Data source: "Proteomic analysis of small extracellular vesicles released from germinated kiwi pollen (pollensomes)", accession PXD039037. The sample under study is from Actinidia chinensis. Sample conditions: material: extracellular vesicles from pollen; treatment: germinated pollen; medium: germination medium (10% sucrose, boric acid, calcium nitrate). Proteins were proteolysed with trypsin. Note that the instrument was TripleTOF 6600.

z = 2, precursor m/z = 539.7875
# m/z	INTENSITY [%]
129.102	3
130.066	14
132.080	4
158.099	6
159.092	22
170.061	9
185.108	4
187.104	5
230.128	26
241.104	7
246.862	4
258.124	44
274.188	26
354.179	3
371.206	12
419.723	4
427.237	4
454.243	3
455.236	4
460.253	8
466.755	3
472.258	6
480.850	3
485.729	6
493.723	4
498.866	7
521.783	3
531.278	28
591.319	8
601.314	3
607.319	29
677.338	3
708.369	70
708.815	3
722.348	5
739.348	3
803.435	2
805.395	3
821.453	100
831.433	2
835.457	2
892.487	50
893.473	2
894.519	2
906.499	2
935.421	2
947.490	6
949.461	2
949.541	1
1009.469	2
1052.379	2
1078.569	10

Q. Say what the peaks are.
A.
y7: 821.453
y6: 708.369
y8: 892.487
b2: 258.124
y5: 607.319
precursor-NH3++: 531.278
a2: 230.128
y2: 274.188
imm(W): 159.092
b3: 371.206
precursor: 1078.569
y4: 460.253
b4: 472.258
b4-H2O: 454.243
b5-H2O: 601.314
b7: 805.395
y7-H2O: 803.435

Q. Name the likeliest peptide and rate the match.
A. WALTFADVR
How sure: very high

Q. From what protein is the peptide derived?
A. UTP-monosaccharide-1-phosphate uridylyltransferase (CEY00_Acc24082, A0A2R6Q143), residues 521 to 529 (shared; other genes: 1).

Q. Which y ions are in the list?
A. y2, y4, y5, y6, y7 and y8.

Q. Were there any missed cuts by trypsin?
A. None were missed.

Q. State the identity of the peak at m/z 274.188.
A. The peak at m/z 274.188 comes from y2, that is, the last 2 residues (VR), charge 1+.